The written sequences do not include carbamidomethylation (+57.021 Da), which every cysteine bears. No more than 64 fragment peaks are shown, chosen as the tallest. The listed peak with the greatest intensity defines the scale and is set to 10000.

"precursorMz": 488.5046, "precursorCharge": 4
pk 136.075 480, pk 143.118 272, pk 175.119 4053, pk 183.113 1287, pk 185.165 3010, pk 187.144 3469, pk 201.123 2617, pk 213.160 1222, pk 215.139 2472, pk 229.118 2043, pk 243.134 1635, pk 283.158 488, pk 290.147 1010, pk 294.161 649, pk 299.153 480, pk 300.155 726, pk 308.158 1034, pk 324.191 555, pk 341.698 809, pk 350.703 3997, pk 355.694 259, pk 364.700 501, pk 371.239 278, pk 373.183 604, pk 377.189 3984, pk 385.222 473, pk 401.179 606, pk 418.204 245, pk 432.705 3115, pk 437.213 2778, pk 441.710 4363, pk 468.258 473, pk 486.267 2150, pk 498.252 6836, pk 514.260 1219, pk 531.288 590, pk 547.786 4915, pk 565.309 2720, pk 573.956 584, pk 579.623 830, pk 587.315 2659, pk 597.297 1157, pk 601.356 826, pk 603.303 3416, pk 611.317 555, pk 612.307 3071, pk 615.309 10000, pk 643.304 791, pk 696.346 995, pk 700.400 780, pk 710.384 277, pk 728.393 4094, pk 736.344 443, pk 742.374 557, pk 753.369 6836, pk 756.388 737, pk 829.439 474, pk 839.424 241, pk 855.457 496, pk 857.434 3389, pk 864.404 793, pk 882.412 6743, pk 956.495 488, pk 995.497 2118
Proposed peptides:
#1 TLRDELEVIEGMKFDR (99%)
Modifications: none
Calculated mass: 1949.9881 Da
Precursor error: +0.6 ppm
Matched intensity: 88%
Backbone bonds with an ion: 14 of 15
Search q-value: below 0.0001
Protein's organism: Nematostella vectensis
Neutral mass: 1949.989 Da
Order not fixed by the main ion series: T1-L2
Fragment annotation: y1 (175.12); internal VI-CO (185.17); a2 (187.14); internal EV-CO (201.12); internal VI (213.16); b2 (215.14); internal EV (229.12); internal EL (243.13); y4++ (283.16); y2 (290.15); b5-H2O++ (299.15); internal IEG (300.16); b5++ (308.16); b6-H2O++ (355.69); b6++ (364.70); b3 (371.24); y6++ (377.19); internal LRD (385.22); internal RDE (401.18); y7-H2O++ (432.71); y3 (437.21); y7++ (441.71); b4-H2O (468.26); b4 (486.27); y8++ (498.25); internal LRDE (514.26); y9++ (547.79); y4 (565.31); y14+++ (579.62); a5 (587.32); b5-H2O (597.30); y10-H2O++ (603.30); y10++ (612.31); b5 (615.31); y5 (696.35); a6 (700.40); b6-H2O (710.38); b6 (728.39); y6-NH3 (736.34); y6 (753.37); a7 (829.44); b7-H2O (839.42); b7 (857.43); y7-H2O (864.40); y7 (882.41); b8 (956.50); y8 (995.50)

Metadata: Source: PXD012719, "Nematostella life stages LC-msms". In terms of species, the sample is from Nematostella vectensis. enzyme=trypsin. Instrument: Q Exactive; fragmentation: HCD.